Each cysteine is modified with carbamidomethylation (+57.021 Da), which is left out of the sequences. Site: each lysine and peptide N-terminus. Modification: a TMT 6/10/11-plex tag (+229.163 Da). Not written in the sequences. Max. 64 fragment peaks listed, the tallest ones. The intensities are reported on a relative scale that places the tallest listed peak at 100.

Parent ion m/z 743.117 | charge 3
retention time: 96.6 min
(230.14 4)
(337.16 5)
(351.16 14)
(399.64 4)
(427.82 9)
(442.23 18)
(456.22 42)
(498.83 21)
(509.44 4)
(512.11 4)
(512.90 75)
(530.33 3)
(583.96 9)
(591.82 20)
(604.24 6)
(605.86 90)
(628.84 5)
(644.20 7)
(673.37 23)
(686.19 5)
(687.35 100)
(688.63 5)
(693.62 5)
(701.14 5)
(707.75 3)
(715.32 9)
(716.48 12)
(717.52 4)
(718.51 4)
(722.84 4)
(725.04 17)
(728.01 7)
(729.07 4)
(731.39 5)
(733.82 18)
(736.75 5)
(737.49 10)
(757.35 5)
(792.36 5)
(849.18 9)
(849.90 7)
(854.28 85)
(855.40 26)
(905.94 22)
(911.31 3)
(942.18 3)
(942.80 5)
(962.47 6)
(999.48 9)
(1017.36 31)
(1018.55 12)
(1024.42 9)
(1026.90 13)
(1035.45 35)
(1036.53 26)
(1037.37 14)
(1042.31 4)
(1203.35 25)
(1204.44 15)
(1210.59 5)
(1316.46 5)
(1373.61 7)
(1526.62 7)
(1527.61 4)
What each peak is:
ion	m/z
y4	530.33
y5	644.20
y6	757.35
y7	854.28
y7++	427.82
y8	1017.36
y8++	509.44
y9	1203.35
y10	1316.46
y11++	715.32
y12	1526.62
b2	701.14
b2++	351.16
b3++	399.64
b4	911.31
b4++	456.22
b5	1024.42
b5++	512.90
b6	1210.59
b6++	605.86
b7	1373.61
b7++	687.35
b9++	792.36
b10++	849.18
b11++	905.94
b12++	962.47
b13++	1026.90
y4-H2O	512.11
a2	673.37
y7 iso1	855.40
y8 iso1	1018.55
y9 iso1	1204.44
y12 iso1	1527.61
Top candidate: NKPLIWYPLNLLER
Estimated probability: 99%
Alternatives: n/a
PTMs: only the fixed ones
Calculated monoisotopic mass: 2226.3294 Da
Share of listed intensity explained: 70%
Backbone bonds with an ion: 12 of 13
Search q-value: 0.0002
From protein: Translation initiation factor eIF2B subunit gamma (Eif2b3, B1AUN2)
Position in protein: 32-45
Measured neutral mass: 2226.329 Da
Specificity: one end was not made by the enzyme

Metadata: Sampled organism(s): Mus musculus. The proteins underwent trypsin digestion. Peptide fragmentation: CID. MS2 resolution: low (0.5 m/z tolerance).